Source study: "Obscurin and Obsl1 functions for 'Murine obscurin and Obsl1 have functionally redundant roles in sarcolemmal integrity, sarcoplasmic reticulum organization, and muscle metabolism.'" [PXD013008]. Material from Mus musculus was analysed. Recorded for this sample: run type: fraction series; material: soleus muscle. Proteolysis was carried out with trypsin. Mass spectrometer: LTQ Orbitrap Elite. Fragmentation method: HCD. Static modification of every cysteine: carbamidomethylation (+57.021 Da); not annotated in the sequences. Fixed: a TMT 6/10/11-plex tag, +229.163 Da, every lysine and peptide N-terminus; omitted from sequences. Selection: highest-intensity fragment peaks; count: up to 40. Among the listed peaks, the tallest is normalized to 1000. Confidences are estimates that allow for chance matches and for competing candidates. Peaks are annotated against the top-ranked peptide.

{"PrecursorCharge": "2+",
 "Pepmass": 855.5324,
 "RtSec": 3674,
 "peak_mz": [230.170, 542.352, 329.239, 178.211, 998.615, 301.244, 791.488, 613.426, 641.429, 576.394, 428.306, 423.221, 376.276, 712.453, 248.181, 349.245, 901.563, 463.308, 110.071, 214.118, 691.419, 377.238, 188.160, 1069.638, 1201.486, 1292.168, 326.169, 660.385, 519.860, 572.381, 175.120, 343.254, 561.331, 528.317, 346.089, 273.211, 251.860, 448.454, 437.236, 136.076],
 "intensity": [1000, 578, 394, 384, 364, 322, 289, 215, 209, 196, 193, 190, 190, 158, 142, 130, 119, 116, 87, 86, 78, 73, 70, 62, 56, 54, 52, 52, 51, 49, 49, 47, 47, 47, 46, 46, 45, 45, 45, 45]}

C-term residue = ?
K, lysine.

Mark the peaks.
230.170: cleaved tag
542.352: b3
329.239: b1
998.615: y7
301.244: a1
791.488: b6-H2O
613.426: a4
641.429: b4
576.394: y3
428.306: b2
423.221: internal-PPLD
376.276: y1
712.453: b5
901.563: y6
463.308: y2
214.118: internal-VN
691.419: y4
1069.638: y8
326.169: internal-PLD

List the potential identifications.
VVNVAPPLDLSK
Estimated confidence: confident
Close rivals: none found

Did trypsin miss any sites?
None.

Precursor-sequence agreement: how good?
Calc. m/z 855.5319, error +0.6 ppm.

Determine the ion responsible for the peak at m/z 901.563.
The peak at m/z 901.563 comes from y6, that is, the last 6 residues (PLDLSK), charge 1+.